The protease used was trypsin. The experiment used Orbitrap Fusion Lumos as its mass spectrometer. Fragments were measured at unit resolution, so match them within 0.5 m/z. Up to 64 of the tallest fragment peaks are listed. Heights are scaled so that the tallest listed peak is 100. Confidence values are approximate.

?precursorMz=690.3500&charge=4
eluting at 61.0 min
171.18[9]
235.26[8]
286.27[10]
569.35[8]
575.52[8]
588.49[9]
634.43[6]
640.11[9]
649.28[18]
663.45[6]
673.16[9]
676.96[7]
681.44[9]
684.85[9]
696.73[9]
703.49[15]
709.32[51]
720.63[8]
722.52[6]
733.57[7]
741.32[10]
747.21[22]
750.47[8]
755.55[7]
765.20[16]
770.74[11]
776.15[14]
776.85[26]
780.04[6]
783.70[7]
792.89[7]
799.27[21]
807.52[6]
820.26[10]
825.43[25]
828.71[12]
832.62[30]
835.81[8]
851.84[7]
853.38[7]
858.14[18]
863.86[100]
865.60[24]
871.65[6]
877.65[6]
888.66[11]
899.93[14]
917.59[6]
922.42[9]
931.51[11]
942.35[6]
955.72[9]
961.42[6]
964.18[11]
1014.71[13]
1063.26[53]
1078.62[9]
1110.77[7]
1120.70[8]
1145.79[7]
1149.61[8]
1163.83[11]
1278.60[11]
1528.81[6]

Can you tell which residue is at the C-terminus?
Arginine [R].

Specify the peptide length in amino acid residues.
Residue count: 25.

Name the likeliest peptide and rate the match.
* AVDFSNPTQAAKHIEAFVEDKSTPR [confident, 99%]

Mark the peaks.
m/z 171.18: b2
m/z 286.27: b3
m/z 575.52: y10(2+)
m/z 588.49: y5
m/z 634.43: b6
m/z 640.11: y11(2+)
m/z 676.96: y18(3+)
m/z 696.73: y12(2+)
m/z 703.49: y6
m/z 709.32: y19(3+)
m/z 741.32: b14(2+) or y20-H2O(3+)
m/z 747.21: y20(3+)
m/z 765.20: y13(2+)
m/z 820.26: y14-H2O(2+)
m/z 825.43: y22(3+)
m/z 832.62: y7 or b8
m/z 863.86: y23(3+)
m/z 899.93: y16(2+)
m/z 931.51: y8
m/z 964.18: y17(2+) or b18(2+)
m/z 1014.71: y18(2+)
m/z 1063.26: y19(2+)
m/z 1078.62: y9
m/z 1149.61: y10
m/z 1163.83: y21(2+)
m/z 1278.60: y11
m/z 1528.81: y13

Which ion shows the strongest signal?
mz=863.86; ion=y23(3+); description=the last 23 residues (DFSNPTQAAKHIEAFVEDKSTPR), charge 3+

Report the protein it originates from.
Angiotensinogen (AGT, A0ABM5FWP4), residues 209 to 233.

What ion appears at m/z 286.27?
That peak, m/z 286.27, is b3: the first 3 residues (AVD), charge 1+.

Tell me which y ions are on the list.
y5, y6, y8, y9, y10, y11, y12, y13, y16, y18, y19, y20, y21, y22 and y23.